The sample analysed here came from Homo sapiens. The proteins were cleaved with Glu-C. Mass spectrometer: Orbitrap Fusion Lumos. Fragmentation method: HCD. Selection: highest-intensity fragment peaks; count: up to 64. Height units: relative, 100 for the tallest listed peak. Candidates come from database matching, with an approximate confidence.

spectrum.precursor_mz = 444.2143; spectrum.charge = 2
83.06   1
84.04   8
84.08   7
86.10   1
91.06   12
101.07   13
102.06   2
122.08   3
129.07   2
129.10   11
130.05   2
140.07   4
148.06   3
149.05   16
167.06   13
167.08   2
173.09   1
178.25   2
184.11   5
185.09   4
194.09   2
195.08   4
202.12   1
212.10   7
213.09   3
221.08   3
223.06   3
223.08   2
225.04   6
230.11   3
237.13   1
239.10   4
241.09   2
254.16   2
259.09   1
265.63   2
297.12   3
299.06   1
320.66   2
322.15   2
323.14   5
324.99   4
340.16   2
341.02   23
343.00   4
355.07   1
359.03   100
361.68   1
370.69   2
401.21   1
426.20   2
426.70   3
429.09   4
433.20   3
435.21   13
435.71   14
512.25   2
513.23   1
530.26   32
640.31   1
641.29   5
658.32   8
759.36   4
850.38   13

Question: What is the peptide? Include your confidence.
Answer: {"QTQPREE": "very high"}

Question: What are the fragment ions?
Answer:
148.06,y1 +E
433.20,y3 +RE
530.26,y4 +P
265.63,y4(2+)
658.32,y5 +Q
759.36,y6 +T
230.11,b2 +QT
370.69,b6(2+)
130.05,y1-H2O
259.09,y2-H2O
512.25,y4-H2O
513.23,y4-NH3
640.31,y5-H2O
641.29,y5-NH3
320.66,y5-H2O(2+)
212.10,b2-H2O
213.09,b2-NH3
340.16,b3-H2O
361.68,b6-H2O(2+)
101.07,a1
202.12,a2
435.21,p-H2O(2+)
84.04,immonium E-H2O
102.06,immonium E
435.71,p-H2O(2+) isotope

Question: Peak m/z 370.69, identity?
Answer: m/z 370.69, ion b6(2+), the first 6 residues (QTQPRE), charge 2+.